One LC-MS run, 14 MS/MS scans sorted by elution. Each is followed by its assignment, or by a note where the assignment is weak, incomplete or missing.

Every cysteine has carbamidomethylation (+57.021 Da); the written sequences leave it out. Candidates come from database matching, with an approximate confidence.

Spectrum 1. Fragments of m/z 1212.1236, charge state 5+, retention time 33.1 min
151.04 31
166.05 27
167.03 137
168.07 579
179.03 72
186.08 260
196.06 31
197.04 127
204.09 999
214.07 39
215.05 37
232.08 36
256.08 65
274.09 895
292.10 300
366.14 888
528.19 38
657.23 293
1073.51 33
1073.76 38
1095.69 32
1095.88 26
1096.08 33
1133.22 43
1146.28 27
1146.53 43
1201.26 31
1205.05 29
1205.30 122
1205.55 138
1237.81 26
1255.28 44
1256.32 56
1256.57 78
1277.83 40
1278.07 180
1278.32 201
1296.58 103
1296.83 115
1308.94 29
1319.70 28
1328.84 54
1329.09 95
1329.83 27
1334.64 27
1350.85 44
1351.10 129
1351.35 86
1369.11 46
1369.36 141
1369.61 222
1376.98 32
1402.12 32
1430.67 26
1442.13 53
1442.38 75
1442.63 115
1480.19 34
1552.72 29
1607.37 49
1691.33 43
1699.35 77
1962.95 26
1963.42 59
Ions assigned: none
Best hit: no confident match

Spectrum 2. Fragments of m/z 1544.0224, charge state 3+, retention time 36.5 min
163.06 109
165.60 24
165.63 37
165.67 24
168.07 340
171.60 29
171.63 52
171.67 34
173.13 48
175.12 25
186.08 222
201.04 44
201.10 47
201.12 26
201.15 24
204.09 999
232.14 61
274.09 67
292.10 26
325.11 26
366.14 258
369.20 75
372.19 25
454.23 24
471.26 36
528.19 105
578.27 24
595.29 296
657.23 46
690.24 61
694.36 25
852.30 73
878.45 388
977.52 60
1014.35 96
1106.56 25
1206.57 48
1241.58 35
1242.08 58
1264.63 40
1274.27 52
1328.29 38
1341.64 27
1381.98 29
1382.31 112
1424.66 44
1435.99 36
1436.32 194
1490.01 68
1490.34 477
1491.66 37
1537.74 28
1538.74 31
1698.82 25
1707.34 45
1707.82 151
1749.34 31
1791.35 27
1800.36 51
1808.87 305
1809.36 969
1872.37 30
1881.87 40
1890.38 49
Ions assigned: 175.12 y1+, 232.14 y2+, 369.20 y3+, 595.29 y5+, 694.36 y6+, 878.45 y8+, 977.52 y9+, 1106.56 y10+, 1264.63 y12+, 1424.66 y13+, 1537.74 y14+, 1881.87 y17+, 1241.58 y23++, 1341.64 y25++, 201.12 b2+, 372.19 b4+, 471.26 b5+, 578.27 y5-NH3+, 454.23 b5-NH3+, 173.13 a2+, 168.07 HexNAc-2H2O, 186.08 HexNAc-H2O, 204.09 HexNAc, 366.14 HexHexNAc, 528.19 Hex2HexNAc, 1435.99 Y5+++, 1808.87 Y1++, 1242.08 y23++ 13C, 1538.74 y14+ 13C, 1809.36 Y1++ 13C
Best hit: SLGNVNFTVSAEALESQELCGTEVPSVPEHGR plus an N-glycan near 1216 Da; its composition is open
Certainty: 0.90
Other contenders: none in contention

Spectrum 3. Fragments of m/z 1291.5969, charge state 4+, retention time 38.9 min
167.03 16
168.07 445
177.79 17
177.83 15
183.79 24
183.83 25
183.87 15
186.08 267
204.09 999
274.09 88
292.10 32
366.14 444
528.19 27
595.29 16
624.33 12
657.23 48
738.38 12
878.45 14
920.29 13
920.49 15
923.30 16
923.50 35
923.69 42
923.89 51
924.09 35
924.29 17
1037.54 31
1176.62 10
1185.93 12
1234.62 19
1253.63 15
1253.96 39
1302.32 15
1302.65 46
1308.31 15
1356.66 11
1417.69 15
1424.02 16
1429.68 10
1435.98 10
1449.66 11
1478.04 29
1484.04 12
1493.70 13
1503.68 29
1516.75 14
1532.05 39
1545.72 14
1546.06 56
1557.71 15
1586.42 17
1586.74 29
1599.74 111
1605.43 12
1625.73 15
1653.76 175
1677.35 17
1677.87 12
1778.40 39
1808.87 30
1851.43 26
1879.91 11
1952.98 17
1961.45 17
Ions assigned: none
Best hit: no confident match

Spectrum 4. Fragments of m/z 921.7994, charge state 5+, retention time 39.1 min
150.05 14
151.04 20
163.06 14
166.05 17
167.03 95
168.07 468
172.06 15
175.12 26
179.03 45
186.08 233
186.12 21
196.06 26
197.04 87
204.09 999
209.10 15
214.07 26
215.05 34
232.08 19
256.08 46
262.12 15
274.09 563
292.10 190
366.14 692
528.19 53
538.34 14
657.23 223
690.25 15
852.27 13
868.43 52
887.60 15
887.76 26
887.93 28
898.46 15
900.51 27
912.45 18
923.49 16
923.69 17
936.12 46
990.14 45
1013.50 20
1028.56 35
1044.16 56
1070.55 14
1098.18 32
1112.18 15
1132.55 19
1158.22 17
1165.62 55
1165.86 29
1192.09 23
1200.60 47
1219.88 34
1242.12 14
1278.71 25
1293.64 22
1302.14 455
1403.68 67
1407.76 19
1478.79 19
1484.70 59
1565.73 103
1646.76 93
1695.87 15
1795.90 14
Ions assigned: 175.12 y1+, 538.34 y4+, 900.51 y7+, 1028.56 y8+, 1165.62 y9+, 1278.71 y10+, 1407.76 y11+, 1478.79 y12+, 1795.90 y15+, 898.46 y15++, 1013.50 y17++, 262.12 b2+, 168.07 HexNAc-2H2O, 186.08 HexNAc-H2O, 204.09 HexNAc, 274.09 NeuAc-H2O, 292.10 NeuAc, 366.14 HexHexNAc, 528.19 Hex2HexNAc, 657.23 HexHexNAcNeuAc, 868.43 Y1+++, 936.12 Y2+++, 990.14 Y3+++, 1044.16 Y4+++, 1098.18 Y5+++, 1200.60 Y0++, 1302.14 Y1++, 1403.68 Y2++, 1484.70 Y3++, 1565.73 Y4++, 1646.76 Y5++
Best hit: FN[+2204.7724]LTETSEAEIHQSFQHLLR
Certainty: 0.90
Other contenders: none in contention
Modified residues: an N-glycan of composition HexNAc4Hex5NeuAc2 on N2 | Error: +0.3 ppm

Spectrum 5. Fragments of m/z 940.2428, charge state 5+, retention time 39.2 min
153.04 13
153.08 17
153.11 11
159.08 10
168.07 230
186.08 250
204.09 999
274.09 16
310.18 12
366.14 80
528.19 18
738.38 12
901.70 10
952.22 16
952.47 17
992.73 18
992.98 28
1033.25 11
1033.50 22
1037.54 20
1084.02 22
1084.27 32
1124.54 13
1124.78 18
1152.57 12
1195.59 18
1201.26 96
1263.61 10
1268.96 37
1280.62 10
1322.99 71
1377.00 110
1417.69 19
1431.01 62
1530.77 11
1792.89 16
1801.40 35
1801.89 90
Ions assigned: 310.18 y2+, 738.38 y6+, 1037.54 y8+, 1152.57 y9+, 1280.62 y10+, 1417.69 y11+, 1530.77 y12+, 1263.61 y10-NH3+, 168.07 HexNAc-2H2O, 186.08 HexNAc-H2O, 204.09 HexNAc, 366.14 HexHexNAc, 528.19 Hex2HexNAc, 1201.26 Y1+++, 1268.96 Y2+++, 1322.99 Y3+++, 1377.00 Y4+++, 1431.01 Y5+++, 1801.40 Y1++
Best hit: EEQYN[+1298.4760]STYRVVSVLTVLHQDWLNGKEYK
Certainty: 0.90
Other contenders: none in contention
Modified residues: an N-glycan of composition HexNAc4Hex3 on N5 | Error: +1.6 ppm

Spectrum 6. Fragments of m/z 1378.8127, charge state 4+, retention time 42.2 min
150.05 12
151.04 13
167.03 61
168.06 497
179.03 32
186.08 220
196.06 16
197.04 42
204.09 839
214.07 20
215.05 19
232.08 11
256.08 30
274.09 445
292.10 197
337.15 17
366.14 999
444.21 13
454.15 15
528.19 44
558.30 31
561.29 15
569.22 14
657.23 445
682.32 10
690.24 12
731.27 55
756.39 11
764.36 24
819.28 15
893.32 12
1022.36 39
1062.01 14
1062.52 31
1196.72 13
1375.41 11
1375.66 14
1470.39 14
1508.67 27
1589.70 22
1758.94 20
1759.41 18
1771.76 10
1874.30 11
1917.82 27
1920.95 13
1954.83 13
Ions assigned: none
Best hit: no reliable match

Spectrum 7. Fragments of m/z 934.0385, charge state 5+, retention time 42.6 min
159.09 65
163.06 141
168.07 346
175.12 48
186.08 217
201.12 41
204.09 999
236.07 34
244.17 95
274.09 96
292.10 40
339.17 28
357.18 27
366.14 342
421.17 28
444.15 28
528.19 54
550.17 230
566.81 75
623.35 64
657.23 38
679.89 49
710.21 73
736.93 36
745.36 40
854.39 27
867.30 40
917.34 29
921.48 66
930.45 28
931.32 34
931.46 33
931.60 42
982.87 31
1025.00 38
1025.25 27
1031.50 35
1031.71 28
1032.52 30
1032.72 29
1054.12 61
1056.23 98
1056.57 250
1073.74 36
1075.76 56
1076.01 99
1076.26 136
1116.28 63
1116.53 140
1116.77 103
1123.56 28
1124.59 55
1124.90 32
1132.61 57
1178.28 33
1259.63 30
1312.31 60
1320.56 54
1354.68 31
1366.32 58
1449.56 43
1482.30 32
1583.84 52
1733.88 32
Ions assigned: 175.12 y1+, 921.48 y8+, 201.12 b2+, 1132.61 b10+, 566.81 b10++, 623.35 b11++, 679.89 b12++, 168.07 HexNAc-2H2O, 186.08 HexNAc-H2O, 204.09 HexNAc, 366.14 HexHexNAc, 528.19 Hex2HexNAc, 1056.23 Y1+++, 1482.30 Y0++, 1583.84 Y1++, 1056.57 Y1+++ 13C
Best hit: LSLHRPALEDLLLGSEANLTCTLTGLR carrying about 1703 Da of N-glycan of unsettled composition
Certainty: 0.90
Other contenders: none in contention

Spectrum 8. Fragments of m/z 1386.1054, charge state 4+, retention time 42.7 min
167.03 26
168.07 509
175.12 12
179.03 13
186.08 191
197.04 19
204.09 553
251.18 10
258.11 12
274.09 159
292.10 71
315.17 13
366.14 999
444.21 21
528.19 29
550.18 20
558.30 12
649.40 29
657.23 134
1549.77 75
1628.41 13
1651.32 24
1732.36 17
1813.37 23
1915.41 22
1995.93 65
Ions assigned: none
Best hit: unassigned

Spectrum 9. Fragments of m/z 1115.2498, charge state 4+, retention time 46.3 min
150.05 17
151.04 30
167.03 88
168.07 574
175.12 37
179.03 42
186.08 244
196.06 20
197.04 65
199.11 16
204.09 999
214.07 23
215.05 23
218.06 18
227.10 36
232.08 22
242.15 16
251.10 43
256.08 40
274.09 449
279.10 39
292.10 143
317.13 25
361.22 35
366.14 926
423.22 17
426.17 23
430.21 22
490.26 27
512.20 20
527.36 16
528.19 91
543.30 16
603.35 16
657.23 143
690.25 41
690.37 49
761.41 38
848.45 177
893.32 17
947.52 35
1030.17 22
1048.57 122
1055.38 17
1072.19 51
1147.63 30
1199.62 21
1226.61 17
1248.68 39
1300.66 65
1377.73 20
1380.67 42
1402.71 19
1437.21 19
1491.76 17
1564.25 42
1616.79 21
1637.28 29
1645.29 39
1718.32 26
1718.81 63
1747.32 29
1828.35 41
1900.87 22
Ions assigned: 175.12 y1+, 361.22 y3+, 490.26 y4+, 603.35 y5+, 690.37 y6+, 761.41 y7+, 848.45 y8+, 947.52 y9+, 1048.57 y10+, 1147.63 y11+, 1248.68 y12+, 1377.73 y13+, 1491.76 y14+, 218.06 b2+, 317.13 b3+, 430.21 b4+, 543.30 b5+, 168.07 HexNAc-2H2O, 186.08 HexNAc-H2O, 204.09 HexNAc, 274.09 NeuAc-H2O, 292.10 NeuAc, 366.14 HexHexNAc, 512.20 HexHexNAcFuc, 528.19 Hex2HexNAc, 657.23 HexHexNAcNeuAc, 1300.66 Y1++, 1564.25 Y4++, 1645.29 Y5++, 251.10 int(SY)
Best hit: GCVLLSYLN[+2059.7349]ETVTVSASLESVR at M+1
Certainty: 0.90
Other contenders: none in contention
Modified residues: an N-glycan of composition HexNAc4Hex5Fuc1NeuAc1 on N9

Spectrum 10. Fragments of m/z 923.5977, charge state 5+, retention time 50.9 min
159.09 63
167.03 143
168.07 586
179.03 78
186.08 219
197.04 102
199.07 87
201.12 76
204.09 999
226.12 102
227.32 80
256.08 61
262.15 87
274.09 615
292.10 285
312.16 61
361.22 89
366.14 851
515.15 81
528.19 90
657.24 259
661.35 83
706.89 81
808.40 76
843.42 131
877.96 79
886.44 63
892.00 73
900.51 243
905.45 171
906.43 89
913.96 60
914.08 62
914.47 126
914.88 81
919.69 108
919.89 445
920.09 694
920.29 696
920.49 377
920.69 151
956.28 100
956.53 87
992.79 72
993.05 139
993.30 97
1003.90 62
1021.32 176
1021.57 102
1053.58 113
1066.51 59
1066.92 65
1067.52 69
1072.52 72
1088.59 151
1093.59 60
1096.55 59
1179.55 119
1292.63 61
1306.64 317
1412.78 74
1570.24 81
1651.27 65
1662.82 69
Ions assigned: 262.15 y2+, 361.22 y3+, 661.35 y5+, 808.40 y6+, 1179.55 y9+, 1292.63 y10+, 1662.82 y13+, 168.07 HexNAc-2H2O, 186.08 HexNAc-H2O, 204.09 HexNAc, 274.09 NeuAc-H2O, 292.10 NeuAc, 366.14 HexHexNAc, 528.19 Hex2HexNAc, 657.24 HexHexNAcNeuAc, 1306.64 Y1++, 1570.24 Y4++, 1651.27 Y5++, 201.12 int(SL), 159.09 W immonium
Best hit: MLN[+2204.7724]TSSLLEQLNEQFNWVSR
Certainty: 0.90
Other contenders: none in contention
Modified residues: an N-glycan of composition HexNAc4Hex5NeuAc2 on N3 | Error: +0.0 ppm

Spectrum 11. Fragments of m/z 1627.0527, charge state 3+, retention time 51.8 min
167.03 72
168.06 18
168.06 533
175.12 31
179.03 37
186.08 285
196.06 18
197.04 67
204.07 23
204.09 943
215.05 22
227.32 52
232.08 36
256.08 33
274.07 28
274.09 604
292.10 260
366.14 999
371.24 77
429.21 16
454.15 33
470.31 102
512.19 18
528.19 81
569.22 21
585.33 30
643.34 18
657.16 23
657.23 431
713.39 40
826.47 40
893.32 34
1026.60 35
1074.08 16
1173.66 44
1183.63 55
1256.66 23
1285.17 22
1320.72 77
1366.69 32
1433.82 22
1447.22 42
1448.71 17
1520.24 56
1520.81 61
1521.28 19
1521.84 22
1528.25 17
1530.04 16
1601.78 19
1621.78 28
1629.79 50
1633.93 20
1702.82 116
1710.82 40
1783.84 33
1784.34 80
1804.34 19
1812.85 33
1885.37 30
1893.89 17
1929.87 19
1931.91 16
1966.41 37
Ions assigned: 175.12 y1+, 371.24 y3+, 470.31 y4+, 585.33 y5+, 713.39 y6+, 826.47 y7+, 1026.60 y9+, 1173.66 y10+, 1320.72 y11+, 1433.82 y12+, 1633.93 y14+, 429.21 b4+, 643.34 b6+, 168.06 HexNAc-2H2O, 186.08 HexNAc-H2O, 204.09 HexNAc, 274.09 NeuAc-H2O, 292.10 NeuAc, 366.14 HexHexNAc, 512.19 HexHexNAcFuc, 528.19 Hex2HexNAc, 657.23 HexHexNAcNeuAc, 1183.63 Y1++, 1256.66 Y1+Fuc++, 1285.17 Y2++, 1447.22 Y4++, 1528.25 Y5++
Best hit: VSN[+2715.9626]QTLSLFFTVLQDVPVR
Certainty: 0.90
Other contenders: none in contention
Modified residues: an N-glycan of composition HexNAc5Hex6Fuc1NeuAc2 on N3 | Error: +0.0 ppm

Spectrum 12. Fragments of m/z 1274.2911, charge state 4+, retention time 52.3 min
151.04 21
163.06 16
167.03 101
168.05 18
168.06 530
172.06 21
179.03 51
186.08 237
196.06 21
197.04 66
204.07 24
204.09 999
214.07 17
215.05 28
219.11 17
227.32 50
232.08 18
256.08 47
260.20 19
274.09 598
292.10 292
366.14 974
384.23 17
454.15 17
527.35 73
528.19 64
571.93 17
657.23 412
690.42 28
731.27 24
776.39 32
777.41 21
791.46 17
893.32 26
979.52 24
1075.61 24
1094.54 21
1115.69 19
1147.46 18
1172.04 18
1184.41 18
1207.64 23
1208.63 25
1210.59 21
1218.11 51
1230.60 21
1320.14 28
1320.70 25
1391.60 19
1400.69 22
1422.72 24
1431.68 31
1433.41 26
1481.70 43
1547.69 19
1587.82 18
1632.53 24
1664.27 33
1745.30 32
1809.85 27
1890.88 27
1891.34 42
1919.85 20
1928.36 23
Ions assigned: 260.20 y2+, 527.35 y5+, 690.42 y6+, 791.46 y7+, 979.52 y9+, 1094.54 y10+, 1207.64 y11+, 1320.70 y12+, 219.11 b2+, 168.06 HexNAc-2H2O, 186.08 HexNAc-H2O, 204.09 HexNAc, 274.09 NeuAc-H2O, 292.10 NeuAc, 366.14 HexHexNAc, 528.19 Hex2HexNAc, 657.23 HexHexNAcNeuAc, 1218.11 Y1++, 1400.69 Y3++, 1481.70 Y4++
Best hit: AFITN[+2861.0001]FSMIIDGMTYPGIIK at M+1
Certainty: 0.90
Other contenders: none in contention
Modified residues: an N-glycan of composition HexNAc5Hex6NeuAc3 on N5

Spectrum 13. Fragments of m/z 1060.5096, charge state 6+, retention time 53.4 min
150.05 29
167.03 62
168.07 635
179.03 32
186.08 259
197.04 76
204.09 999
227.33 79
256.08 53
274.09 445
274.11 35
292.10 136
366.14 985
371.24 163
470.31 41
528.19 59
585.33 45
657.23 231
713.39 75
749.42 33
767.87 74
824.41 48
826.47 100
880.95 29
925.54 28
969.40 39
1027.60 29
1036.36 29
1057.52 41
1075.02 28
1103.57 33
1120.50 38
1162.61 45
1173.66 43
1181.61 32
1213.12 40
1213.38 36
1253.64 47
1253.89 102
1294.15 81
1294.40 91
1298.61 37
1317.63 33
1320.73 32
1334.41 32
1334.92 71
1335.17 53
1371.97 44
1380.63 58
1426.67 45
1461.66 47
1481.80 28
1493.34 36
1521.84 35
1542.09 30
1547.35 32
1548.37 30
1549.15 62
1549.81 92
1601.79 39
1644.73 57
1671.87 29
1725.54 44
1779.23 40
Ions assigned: 371.24 y3+, 470.31 y4+, 585.33 y5+, 713.39 y6+, 826.47 y7+, 925.54 y8+, 1173.66 y10+, 1320.73 y11+, 1298.61 b12+, 767.87 b14++, 824.41 b15++, 880.95 b16++, 1181.61 b21-NH3++, 168.07 HexNAc-2H2O, 186.08 HexNAc-H2O, 204.09 HexNAc, 274.09 NeuAc-H2O, 292.10 NeuAc, 366.14 HexHexNAc, 528.19 Hex2HexNAc, 657.23 HexHexNAcNeuAc, 1334.41 Y5++++, 1549.15 Y1+++
Best hit: SNHVSRTEVSSNHVLIYLDKVSN[+1913.6770]QTLSLFFTVLQDVPVR at M+2
Certainty: 0.90
Other contenders: none in contention
Modified residues: an N-glycan of composition HexNAc4Hex5NeuAc1 on N23

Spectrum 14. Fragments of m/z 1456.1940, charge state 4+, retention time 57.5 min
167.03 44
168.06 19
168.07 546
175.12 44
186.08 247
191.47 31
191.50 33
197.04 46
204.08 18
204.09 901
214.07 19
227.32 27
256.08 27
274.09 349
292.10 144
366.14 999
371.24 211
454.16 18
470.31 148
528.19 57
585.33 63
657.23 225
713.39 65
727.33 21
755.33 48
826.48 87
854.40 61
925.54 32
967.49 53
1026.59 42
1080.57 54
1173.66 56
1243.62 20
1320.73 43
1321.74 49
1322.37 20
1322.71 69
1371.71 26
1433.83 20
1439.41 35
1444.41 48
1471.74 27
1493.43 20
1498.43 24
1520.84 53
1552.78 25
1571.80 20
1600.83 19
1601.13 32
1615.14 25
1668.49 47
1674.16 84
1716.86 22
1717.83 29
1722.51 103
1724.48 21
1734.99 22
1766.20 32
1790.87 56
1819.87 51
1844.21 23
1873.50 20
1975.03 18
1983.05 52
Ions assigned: none
Best hit: not identified

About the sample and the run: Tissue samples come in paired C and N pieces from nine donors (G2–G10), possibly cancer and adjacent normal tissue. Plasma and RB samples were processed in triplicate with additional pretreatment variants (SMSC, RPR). Sample conditions: material: plasma. The protein sample was treated with trypsin for digestion. Fragment ions were generated by HCD.